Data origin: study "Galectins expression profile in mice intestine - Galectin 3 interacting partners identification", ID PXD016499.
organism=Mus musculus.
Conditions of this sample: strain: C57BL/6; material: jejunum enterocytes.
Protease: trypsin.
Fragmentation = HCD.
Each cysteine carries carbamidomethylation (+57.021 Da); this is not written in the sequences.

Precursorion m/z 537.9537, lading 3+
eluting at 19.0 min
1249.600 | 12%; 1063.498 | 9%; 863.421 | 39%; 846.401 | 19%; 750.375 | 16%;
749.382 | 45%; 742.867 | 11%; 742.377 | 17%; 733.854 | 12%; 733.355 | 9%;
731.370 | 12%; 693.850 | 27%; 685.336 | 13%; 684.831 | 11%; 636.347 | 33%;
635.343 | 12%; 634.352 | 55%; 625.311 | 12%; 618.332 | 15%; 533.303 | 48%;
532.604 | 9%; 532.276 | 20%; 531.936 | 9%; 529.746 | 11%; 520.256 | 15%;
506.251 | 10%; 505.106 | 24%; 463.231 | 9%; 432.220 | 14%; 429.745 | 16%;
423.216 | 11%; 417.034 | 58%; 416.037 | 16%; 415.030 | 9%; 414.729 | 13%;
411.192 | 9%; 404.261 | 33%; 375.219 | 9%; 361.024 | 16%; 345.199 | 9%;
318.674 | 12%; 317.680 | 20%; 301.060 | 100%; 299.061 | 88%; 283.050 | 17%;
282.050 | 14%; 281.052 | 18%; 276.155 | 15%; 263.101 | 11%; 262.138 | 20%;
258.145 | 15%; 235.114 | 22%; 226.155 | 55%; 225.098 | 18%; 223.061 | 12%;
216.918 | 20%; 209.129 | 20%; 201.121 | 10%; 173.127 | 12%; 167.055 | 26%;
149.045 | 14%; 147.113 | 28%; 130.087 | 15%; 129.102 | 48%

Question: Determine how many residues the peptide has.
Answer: Its length is 14 residues.

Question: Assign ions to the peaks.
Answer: 147.113 is y1, 404.261 is y3, 533.303 is y4, 634.352 is y5, 317.680 is y5++, 749.382 is y6, 863.421 is y7, 432.220 is y7++, 532.276 is y9++, 693.850 is y12++, 742.377 is y13++, 226.155 is b2, 636.347 is b6, 318.674 is b6++, 375.219 is b7++, 129.102 is y1-H2O, 130.087 is y1-NH3, 731.370 is y6-H2O, 846.401 is y7-NH3, 685.336 is y12-NH3++, 209.129 is b2-NH3, 345.199 is b3-H2O, 618.332 is b6-H2O, 173.127 is internal SL-CO, 201.121 is internal SL, 225.098 is internal HS

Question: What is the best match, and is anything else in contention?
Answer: KPHSVSLNDTETRK
Estimated confidence: 0.99

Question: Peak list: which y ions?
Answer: y1, y3, y4, y5, y6, y7, y9, y12 and y13.

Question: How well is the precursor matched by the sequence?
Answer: Theory gives m/z 537.9532; the error is then +1.0 ppm.

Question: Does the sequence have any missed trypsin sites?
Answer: 1, on the C-terminal side of R13.